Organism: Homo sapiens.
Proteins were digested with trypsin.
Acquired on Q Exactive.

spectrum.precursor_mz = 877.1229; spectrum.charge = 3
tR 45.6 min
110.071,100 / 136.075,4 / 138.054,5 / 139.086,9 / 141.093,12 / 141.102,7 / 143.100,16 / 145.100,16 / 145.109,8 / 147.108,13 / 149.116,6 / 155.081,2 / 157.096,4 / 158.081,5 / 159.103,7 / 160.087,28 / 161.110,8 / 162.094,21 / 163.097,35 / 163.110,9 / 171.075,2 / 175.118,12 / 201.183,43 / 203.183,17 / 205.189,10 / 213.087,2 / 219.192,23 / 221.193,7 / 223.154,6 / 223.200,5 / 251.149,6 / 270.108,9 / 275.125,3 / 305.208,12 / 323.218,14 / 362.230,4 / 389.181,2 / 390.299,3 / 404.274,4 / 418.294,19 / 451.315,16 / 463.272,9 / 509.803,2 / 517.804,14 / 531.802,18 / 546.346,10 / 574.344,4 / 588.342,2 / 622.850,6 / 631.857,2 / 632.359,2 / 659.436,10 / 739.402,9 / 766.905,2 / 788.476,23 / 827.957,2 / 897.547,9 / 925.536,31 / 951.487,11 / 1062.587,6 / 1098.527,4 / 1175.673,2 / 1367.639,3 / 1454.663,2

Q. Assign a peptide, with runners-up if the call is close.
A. [iTRAQ8plex]-IQLEHHISPGDFPDC[Carbamidomethyl]QK[iTRAQ8plex] - high

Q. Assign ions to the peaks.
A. 110.071 -> imm. H | 925.536 -> b5 | 788.476 -> b4 | 418.294 -> b1 | 531.802 -> b6^2+ | 451.315 -> y1 | 305.208 -> whole tag | 951.487 -> y5 | 546.346 -> b2 | 659.436 -> b3 | 739.402 -> y3 | 270.108 -> int. PGD | 463.272 -> b5^2+ | 1062.587 -> b6 | 622.850 -> b8-18^2+ | 1367.639 -> y9 | 390.299 -> a1 | 632.359 -> b8^2+ isotope | 1175.673 -> b7 | 1454.663 -> y10 | 588.342 -> b7^2+ | 631.857 -> b8^2+

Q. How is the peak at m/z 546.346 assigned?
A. The peak at m/z 546.346 comes from b2, that is, the first 2 residues (IQ), charge 1+.

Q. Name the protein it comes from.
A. EH domain-containing protein 2 (EHD2, Q9NZN4), residues 342 to 358.

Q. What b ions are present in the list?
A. b1, b2, b3, b4, b5, b6, b7 and b8.

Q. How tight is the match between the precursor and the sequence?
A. Referenced to the computed m/z of 877.1266, the error is -4.2 ppm.